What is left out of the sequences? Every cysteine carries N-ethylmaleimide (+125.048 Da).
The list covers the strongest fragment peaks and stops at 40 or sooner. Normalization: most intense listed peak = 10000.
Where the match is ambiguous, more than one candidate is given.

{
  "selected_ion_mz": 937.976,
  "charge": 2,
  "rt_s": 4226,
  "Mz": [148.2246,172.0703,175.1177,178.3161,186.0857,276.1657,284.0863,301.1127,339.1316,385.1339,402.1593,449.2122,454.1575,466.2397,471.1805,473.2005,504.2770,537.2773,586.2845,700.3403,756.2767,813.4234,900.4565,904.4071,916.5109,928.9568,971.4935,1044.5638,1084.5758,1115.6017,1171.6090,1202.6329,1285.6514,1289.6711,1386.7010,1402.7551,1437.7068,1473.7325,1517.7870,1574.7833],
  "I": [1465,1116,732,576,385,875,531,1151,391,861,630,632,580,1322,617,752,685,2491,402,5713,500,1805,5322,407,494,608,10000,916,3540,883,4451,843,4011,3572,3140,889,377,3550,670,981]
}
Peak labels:
175.1177	y1+ +R
504.2770	y4+ +ELS
916.5109	y8+
1044.5638	y9+ +Q
1115.6017	y10+ +A
1202.6329	y11+ +S
1289.6711	y12+ +S
1402.7551	y13+ +I
1517.7870	y14+ +D
473.2005	b5+
586.2845	b6+ +I
Putative peptide: TANADISSAQAELVELSR 99%
PTMs: none
Chemical formula: C77H131N23O31
Backbone bonds with an ion: 9 of 17
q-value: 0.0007
Stretches of unproven order: T1-A4, A11-V14, E15-S17

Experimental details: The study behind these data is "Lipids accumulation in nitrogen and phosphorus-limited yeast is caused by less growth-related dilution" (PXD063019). The study covers Yarrowia lipolytica and Rhodotorula toruloides. The sample: strain: IFO0880; material: cells; method: label-free data-dependent acquisition, Orbitrap Fusion Lumos. Protease: trypsin. Fragmentation method: HCD.